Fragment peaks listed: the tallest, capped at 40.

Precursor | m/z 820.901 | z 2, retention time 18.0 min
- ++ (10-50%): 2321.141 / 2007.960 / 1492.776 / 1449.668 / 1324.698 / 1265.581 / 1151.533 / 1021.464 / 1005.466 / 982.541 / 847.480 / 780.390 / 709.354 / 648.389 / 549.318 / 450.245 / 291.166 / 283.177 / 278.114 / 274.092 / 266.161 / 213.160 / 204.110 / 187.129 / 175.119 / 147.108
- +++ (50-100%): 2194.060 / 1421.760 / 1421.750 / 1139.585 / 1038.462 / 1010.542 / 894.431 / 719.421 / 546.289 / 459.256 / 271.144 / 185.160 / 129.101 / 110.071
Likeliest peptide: VIYNEQNAYSPASGK
Chance of being right: 99%
Molecular formula: C72H109N19O25; Monoisotopic mass: 1639.7842 Da; Explained intensity: 30%
Assignments: y3 (291.166) | y5 (459.256) | y6 (546.289) | y7 (709.354) | y8 (780.390) | y9 (894.431) | y11 (1151.533) | y12 (1265.581) | b2 (213.160) | y1-H2O (129.101) | y10-NH3 (1005.466)
Apparently also in the isolation window: HKNAQDGESAPGKEYQAVVFQR [z=3] - y1 (175.119) | b2 (266.161) | y3 (450.245) | y4 (549.318) | y6 (719.421) | y7 (847.480) | y8 (1010.542) | b10 (1038.462) | y9 (1139.585) | y11 (1324.698) | y12 (1421.750) | b14 (1449.668) | y20 (2194.060)

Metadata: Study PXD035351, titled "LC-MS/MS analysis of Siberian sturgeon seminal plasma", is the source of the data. Species of origin: Acipenser baerii. Sample conditions: material: seminal plasma; treatment: LH-RH injection. Digest: trypsin. Run on Orbitrap Exploris 480.